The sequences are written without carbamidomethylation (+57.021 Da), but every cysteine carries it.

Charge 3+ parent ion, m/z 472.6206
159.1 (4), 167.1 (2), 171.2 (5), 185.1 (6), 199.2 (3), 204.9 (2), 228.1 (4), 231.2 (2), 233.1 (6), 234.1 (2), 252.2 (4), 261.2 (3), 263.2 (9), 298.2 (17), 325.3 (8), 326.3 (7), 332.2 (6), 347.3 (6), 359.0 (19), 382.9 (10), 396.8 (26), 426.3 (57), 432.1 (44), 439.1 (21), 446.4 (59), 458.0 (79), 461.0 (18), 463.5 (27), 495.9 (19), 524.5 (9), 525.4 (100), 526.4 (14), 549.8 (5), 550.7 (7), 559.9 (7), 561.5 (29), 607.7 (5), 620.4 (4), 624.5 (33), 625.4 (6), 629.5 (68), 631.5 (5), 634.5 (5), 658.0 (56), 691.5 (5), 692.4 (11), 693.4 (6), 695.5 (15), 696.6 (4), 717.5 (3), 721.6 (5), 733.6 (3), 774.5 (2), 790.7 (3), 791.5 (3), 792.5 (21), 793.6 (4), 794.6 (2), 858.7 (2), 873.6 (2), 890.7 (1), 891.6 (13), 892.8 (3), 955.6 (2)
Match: TGK(+8)R(+10)PYAVVQLR(+10)
Confidence in the match: 0.99
Chemical formula: C44[13C]18H106N10[15N]10O16
Calculated mass: 1414.8403 Da
Precursor error: -0.2 ppm
Share of listed intensity explained: 64%
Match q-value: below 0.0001
Protein: Methylenetetrahydrofolate--tRNA-(uracil-5-)-methyltransferase TrmFO (trmFO, A6QGF1)
Protein positions: 254-265
Protein's organism: Staphylococcus aureus
Neutral mass: 1414.840 Da
Marked peaks:
159.1 4 b2
167.1 2 unknown
171.2 5 unknown
185.1 6 y1
199.2 3 unknown
204.9 2 unknown
228.1 4 unknown
231.2 2 unknown
233.1 6 unknown
234.1 2 unknown
252.2 4 unknown
261.2 3 unknown
263.2 9 y4(2+)
298.2 17 y2
325.3 8 unknown
326.3 7 unknown
332.2 6 unknown
347.3 6 unknown
359.0 19 unknown
382.9 10 unknown
396.8 26 b7(2+)
426.3 57 y3
432.1 44 unknown
439.1 21 y11(3+)
446.4 59 b8(2+)
458.0 79 unknown
461.0 18 unknown
463.5 27 unknown
495.9 19 b9(2+)
524.5 9 unknown
525.4 100 y4
526.4 14 y4 13C
549.8 5 unknown
550.7 7 unknown
559.9 7 b10(2+)
561.5 29 y9(2+)
607.7 5 unknown
620.4 4 unknown
624.5 33 y5
625.4 6 y5 13C
629.5 68 y10(2+)
631.5 5 unknown
634.5 5 unknown
658.0 56 y11(2+)
691.5 5 unknown
692.4 11 unknown
693.4 6 unknown
695.5 15 y6
696.6 4 y6 13C
717.5 3 unknown
721.6 5 b6
733.6 3 unknown
774.5 2 b7-H2O
790.7 3 unknown
791.5 3 unknown
792.5 21 b7
793.6 4 b7 13C
794.6 2 unknown
858.7 2 unknown
873.6 2 unknown
890.7 1 unknown
891.6 13 b8
892.8 3 b8 13C
955.6 2 y8

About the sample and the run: Taxon: Staphylococcus aureus subsp. aureus str. Newman. Sample conditions: strain: Newman; material: cells; medium: chemically defined medium without methionine; treatment: methionine addition after methionine deprivation; dose: 10 mM methionine. The proteins underwent trypsin digestion. Expect fragment mass errors of up to 0.5 m/z.